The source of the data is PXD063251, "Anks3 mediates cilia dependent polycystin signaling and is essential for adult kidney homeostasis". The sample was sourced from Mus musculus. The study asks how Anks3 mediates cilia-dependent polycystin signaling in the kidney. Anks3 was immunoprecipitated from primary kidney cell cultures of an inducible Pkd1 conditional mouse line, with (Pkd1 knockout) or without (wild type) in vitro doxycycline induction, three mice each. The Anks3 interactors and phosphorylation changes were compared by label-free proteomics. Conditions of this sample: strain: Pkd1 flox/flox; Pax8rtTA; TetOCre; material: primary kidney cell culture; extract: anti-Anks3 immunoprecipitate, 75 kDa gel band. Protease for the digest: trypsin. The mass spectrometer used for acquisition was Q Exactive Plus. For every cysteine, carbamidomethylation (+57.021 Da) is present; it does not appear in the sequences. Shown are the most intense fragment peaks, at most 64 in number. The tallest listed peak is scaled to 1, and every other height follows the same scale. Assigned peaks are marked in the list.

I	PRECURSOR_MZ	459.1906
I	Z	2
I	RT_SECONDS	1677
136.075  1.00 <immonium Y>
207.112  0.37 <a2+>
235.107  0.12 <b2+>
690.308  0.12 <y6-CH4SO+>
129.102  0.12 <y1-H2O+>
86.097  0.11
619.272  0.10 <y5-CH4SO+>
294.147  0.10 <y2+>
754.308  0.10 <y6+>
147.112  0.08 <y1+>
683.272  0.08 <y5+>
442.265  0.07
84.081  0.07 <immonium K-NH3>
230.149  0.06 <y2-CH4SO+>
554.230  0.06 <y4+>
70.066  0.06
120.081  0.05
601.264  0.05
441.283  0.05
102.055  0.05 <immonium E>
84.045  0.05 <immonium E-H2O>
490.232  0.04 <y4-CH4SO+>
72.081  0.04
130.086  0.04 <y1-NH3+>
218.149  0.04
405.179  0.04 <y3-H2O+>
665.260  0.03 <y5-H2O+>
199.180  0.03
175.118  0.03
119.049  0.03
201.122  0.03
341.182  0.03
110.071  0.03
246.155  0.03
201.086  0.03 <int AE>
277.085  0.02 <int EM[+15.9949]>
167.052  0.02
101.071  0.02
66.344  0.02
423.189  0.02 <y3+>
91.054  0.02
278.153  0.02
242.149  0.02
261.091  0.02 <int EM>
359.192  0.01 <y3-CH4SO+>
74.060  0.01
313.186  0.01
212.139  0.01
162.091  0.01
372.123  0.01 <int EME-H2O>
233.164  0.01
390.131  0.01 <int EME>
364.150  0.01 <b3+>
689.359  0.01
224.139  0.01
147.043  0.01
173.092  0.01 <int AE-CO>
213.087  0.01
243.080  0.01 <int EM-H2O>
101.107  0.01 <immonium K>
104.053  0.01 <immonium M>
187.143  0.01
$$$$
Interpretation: YAEMEM[+15.9949]K (prob. 99%)
Mods: oxidation on M6
Calculated mass: 916.3670 Da
Bond coverage: 6 of 6
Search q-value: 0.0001
From protein: Crooked neck-like protein 1 (Crnkl1, P63154)
Species: Mus musculus